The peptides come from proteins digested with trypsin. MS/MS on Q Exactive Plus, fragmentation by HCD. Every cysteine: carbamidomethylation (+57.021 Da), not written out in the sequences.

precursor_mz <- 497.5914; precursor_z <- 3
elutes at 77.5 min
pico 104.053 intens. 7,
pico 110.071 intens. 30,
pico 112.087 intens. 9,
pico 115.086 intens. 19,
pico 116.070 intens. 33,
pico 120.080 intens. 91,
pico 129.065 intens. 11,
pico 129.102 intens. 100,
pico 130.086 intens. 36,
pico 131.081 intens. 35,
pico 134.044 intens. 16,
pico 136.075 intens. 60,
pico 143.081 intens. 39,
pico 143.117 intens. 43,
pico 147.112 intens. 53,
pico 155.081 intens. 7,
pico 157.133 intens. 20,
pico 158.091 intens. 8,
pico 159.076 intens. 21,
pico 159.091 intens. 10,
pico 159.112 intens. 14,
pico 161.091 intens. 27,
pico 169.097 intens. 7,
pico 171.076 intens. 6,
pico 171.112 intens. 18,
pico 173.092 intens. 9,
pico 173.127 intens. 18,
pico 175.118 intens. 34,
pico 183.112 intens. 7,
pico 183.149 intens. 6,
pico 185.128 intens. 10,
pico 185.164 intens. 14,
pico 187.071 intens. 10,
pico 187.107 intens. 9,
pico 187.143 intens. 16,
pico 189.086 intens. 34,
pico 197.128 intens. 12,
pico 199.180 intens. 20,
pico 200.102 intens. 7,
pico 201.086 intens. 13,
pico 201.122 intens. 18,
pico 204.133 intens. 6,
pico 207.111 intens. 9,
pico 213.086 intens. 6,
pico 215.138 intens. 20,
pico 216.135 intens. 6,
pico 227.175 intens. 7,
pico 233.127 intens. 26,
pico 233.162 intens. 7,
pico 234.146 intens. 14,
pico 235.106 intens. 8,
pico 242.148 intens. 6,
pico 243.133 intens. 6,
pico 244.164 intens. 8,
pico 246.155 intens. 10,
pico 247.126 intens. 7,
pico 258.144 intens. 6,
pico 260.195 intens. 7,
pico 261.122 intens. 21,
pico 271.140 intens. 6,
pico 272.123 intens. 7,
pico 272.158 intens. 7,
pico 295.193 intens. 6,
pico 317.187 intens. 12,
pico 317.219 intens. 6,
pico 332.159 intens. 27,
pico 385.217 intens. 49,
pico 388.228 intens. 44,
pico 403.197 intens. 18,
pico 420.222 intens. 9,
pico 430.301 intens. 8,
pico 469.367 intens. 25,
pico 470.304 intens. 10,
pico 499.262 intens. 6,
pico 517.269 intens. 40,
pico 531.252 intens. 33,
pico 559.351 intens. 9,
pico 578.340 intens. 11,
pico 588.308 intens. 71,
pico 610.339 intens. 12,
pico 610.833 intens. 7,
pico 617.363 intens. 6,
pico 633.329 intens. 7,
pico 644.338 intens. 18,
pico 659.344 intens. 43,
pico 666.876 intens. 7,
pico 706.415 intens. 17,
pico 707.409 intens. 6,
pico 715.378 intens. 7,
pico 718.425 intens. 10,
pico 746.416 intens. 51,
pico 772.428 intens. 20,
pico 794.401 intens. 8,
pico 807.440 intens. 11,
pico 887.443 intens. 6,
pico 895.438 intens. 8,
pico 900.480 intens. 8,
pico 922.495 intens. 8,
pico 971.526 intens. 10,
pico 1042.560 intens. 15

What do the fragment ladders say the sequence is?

The precursor, m/z 497.5914 with charge state 3+, has neutral mass 1489.752 Da.

The y series is read from the C-terminus and starts from water plus a proton (19.018):
y1 175.118: +156.100 = R
y2 246.155: +71.037 = A
y4 388.228: +142.073 = a mass that would fit A + A
y5 517.269: +129.041 = E
y6 588.308: +71.039 = A
y7 659.344: +71.036 = A
y8 772.428: +113.084 = L/I
y9 900.480: +128.052 = Q
y10 971.526: +71.046 = A
y11 1042.560: +71.034 = A
MH+ minus the last y ion: 448.20 = residues not identified by this step

What the steps support is [448.20 Da]AAQLAAE[142.073 Da]AR; they leave the rest open. Each L may be isoleucine.

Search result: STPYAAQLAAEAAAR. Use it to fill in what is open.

448.20: STPY, 448.196 by calculation
142.073: AA, 142.074 by calculation
Its calculated mass is 1489.753 Da, and the precursor gives 1489.752.

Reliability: 99%
What each peak is:
* 588.308 = y6
* 136.075 = imm(Y)
* 388.228 = y4
* 659.344 = y7
* 517.269 = y5
* 189.086 = b2
* 175.118 = y1
* 531.252 = internal PYAAQ
* 332.159 = internal PYA
* 161.091 = a2
* 772.428 = y8
* 644.338 = internal PYAAQL
* 403.197 = internal PYAA
* 1042.560 = y11
* 971.526 = y10
* 246.155 = y2
* 112.087 = imm(R-NH3)
* 900.480 = y9
* 158.091 = y1-NH3
* 272.123 = internal AAE
* 258.144 = a3
* 499.262 = y5-H2O
* 171.076 = b2-H2O
* 271.140 = internal AAQ